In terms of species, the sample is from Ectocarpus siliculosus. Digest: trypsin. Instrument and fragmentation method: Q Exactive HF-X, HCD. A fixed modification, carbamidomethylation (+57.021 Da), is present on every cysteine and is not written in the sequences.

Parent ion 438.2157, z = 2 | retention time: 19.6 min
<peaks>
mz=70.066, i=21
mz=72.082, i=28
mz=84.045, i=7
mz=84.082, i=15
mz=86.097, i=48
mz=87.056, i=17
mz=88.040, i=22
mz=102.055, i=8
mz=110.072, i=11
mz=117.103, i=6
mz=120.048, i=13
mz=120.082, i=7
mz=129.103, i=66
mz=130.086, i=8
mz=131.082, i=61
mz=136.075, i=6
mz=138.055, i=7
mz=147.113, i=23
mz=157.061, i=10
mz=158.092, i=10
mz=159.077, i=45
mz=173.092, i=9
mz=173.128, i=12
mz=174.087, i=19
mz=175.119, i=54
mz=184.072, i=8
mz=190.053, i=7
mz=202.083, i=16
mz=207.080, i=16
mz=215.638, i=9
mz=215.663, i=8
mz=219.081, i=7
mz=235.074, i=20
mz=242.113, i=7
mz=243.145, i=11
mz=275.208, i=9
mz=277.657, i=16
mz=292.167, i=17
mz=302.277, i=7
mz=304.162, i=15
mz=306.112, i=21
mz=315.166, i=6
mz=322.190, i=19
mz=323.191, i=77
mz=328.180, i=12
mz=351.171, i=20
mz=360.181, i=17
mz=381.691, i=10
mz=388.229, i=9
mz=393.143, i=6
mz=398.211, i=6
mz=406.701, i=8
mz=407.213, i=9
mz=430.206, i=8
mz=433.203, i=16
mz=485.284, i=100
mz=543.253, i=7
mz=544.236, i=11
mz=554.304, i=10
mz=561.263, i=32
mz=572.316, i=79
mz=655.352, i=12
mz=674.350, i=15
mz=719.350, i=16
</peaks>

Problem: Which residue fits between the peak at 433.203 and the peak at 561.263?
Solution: The residue matching the gap of 128.060 is glutamine (Q), residue mass 128.059.

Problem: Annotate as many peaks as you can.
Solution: [(175.12, "y1 +R"), (304.16, "y2 +E"), (433.20, "y3 +E"), (561.26, "y4 +Q"), (674.35, "y5 +L"), (202.08, "b2 +NS"), (315.17, "b3 +L"), (158.09, "y1-NH3"), (543.25, "y4-H2O"), (544.24, "y4-NH3"), (184.07, "b2-H2O"), (87.06, "a1"), (174.09, "a2"), (84.05, "imm. E-H2O"), (86.10, "imm. L/I"), (102.06, "imm. E")]

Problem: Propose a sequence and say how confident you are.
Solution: NSLQEER
Confidence: 99%
Likely co-fragmented peptide: SAM(ox)SPGGVR, 2+, precursor 439.21. Ions: b2 159.08, b3 306.11, y4 388.23, b4 393.14, y5 485.28, y6 572.32, y7 719.35